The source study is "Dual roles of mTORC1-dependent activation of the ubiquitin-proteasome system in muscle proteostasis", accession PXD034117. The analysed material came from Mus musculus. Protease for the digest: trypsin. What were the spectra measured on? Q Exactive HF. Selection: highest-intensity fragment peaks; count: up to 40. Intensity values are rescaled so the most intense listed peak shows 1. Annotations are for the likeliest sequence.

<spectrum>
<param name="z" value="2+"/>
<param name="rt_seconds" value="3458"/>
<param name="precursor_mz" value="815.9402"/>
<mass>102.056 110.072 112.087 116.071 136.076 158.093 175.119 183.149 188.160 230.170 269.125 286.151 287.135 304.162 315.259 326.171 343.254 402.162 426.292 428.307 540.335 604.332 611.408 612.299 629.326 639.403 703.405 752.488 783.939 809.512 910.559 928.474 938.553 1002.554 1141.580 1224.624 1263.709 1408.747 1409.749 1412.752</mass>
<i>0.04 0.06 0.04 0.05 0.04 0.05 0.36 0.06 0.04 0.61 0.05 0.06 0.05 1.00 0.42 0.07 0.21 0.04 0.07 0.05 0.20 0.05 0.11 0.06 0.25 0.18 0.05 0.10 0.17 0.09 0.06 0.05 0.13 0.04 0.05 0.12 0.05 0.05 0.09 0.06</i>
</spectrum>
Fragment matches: 102.056 [immonium E]; 112.087 [immonium R-NH3]; 158.093 [y1-NH3]; 175.119 [y1]; 230.170 [cleaved tag]; 286.151 [y2-H2O]; 287.135 [y2-NH3]; 304.162 [y2]; 315.259 [a1]; 326.171 [internal PID]; 343.254 [b1]; 402.162 [y3-NH3]; 426.292 [b2-CH4SO]; 540.335 [b3-CH4SO]; 604.332 [b3]; 612.299 [y5-NH3]; 629.326 [y5]; 639.403 [b4-CH4SO]; 703.405 [b4]; 752.488 [b5-CH4SO]; 783.939 [prec-CH4SO²⁺]; 809.512 [b6-CH4SO]; 928.474 [y8]; 938.553 [b7-CH4SO]; 1002.554 [b7]; 1141.580 [y10]; 1224.624 [y11-CH4SO]; 1263.709 [b10-CH4SO]
Best candidate: (tmt)-IM(ox)NVIGEPIDER
Match probability: 99%
Alternatives: n/a
Molecular formula: C67[13C]4H120N17[15N]O23S
Calculated mass: 1629.8599 Da
Error: +3.6 ppm
Share of listed intensity explained: 86%
Bonds covered: 7 of 11
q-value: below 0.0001
Species: Mus musculus
Neutral mass: 1629.866 Da
Order not fixed by the main ion series: I5-E7, P8-D10